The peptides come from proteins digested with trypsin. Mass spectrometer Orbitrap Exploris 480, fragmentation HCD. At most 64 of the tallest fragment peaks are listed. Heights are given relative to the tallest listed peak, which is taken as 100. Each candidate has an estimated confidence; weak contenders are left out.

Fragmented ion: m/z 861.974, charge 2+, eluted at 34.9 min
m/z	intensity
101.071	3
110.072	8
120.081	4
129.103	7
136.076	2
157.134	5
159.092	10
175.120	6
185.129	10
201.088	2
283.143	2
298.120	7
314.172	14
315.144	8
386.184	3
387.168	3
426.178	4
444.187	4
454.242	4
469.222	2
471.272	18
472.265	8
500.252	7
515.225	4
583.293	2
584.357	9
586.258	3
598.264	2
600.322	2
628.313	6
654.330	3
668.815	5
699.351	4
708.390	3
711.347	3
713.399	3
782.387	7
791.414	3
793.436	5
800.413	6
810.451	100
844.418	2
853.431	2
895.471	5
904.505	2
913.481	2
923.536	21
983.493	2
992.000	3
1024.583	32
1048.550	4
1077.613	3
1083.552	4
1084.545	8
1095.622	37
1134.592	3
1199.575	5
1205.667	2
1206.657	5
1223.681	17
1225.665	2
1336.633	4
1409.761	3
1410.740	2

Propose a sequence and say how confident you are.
{"LAEWQATLPELPQAR": "90%"}

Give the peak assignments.
101.071 (imm(Q)); 157.134 (a2); 159.092 (imm(W)); 175.120 (y1); 185.129 (b2); 201.088 (internal-AE); 314.172 (b3); 386.184 (internal-WQA); 387.168 (internal-AEW); 426.178 (internal-EWQ-H2O); 444.187 (internal-EWQ); 454.242 (y4-NH3); 471.272 (y4); 500.252 (b4); 515.225 (internal-AEWQ); 584.357 (y5); 628.313 (b5); 699.351 (b6); 713.399 (y6); 782.387 (b7-H2O); 810.451 (y7); 895.471 (b8-H2O); 913.481 (b8); 923.536 (y8); 1024.583 (y9); 1077.613 (y10-H2O); 1095.622 (y10); 1205.667 (y11-H2O); 1206.657 (y11-NH3); 1223.681 (y11); 1409.761 (y12)

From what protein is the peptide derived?
Aspartyl/glutamyl-tRNA(Asn/Gln) amidotransferase subunit B (gatB, Q72AV5, Nitratidesulfovibrio vulgaris), residues 288 to 302.

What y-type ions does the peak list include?
y1, y4, y5, y6, y7, y8, y9, y10, y11 and y12.

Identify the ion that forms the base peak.
At m/z 810.451: y7, corresponding to the last 7 residues (PELPQAR), charge 1+.